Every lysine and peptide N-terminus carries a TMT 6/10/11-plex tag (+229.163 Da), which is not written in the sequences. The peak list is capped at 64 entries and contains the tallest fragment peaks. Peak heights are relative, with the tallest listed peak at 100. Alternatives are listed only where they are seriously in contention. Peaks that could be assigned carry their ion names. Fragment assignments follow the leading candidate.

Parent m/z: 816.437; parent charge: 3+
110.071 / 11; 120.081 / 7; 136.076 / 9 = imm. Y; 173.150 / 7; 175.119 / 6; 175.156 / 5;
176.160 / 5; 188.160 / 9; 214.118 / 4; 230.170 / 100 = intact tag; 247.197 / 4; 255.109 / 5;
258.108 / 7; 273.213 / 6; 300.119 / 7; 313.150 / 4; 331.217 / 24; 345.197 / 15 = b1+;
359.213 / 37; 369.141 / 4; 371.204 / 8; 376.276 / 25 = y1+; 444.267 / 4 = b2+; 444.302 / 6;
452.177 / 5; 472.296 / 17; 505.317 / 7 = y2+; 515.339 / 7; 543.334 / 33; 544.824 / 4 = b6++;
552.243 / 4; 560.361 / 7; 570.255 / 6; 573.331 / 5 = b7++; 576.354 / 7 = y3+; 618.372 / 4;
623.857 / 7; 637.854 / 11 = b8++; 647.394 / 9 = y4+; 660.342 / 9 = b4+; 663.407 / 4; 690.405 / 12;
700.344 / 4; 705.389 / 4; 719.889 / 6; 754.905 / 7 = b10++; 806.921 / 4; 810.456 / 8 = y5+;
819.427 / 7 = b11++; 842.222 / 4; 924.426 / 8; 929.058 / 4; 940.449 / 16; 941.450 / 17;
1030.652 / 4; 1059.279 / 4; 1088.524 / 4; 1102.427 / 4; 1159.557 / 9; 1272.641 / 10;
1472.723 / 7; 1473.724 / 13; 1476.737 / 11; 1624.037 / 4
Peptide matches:
#1 DVTN(deam)KAGEYAEYAAEK (very strong, 98%)
Mods: deamidation on N4
Theoretical neutral mass: 2446.2836 Da
Matched intensity: 36%
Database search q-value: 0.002
Organism: Pisum sativum
Residues the ladder does not order: T3-N4, K5-A6, Y9-A10

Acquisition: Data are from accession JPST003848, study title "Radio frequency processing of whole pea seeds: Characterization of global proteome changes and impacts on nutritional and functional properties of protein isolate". This sample is of Lathyrus oleraceus subsp. oleraceus origin. Sample details: material: seed protein isolate. The sample was digested using trypsin. Instrument: Q Exactive; fragmentation: HCD.